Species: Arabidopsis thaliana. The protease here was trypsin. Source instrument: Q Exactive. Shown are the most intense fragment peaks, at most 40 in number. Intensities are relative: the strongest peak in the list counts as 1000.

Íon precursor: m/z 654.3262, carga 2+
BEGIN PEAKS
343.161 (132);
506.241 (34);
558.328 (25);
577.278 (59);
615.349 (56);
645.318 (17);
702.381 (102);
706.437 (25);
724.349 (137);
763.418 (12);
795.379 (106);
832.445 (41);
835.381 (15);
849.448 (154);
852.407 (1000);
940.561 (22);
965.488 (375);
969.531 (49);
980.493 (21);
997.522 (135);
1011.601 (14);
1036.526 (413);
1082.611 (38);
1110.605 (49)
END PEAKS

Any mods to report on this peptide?
None to report.

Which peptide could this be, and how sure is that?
{"DGVAIGAFAAMER": "99%"}

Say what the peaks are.
y4: 506.241
y5 +A: 577.278
y6 +F: 724.349
y7 +A: 795.379
y8 +G: 852.407
y9 +I: 965.488
y10 +A: 1036.526
b4: 343.161
y8-17: 835.381
prec-18^2: 645.318

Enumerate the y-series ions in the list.
y4, y5, y6, y7, y8, y9 and y10.

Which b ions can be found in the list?
b4.

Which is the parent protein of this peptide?
Subtilisin-like protease SBT1.7 (SBT1.7, O65351), residues 292 to 304 (other genes whose proteins hold it: 3).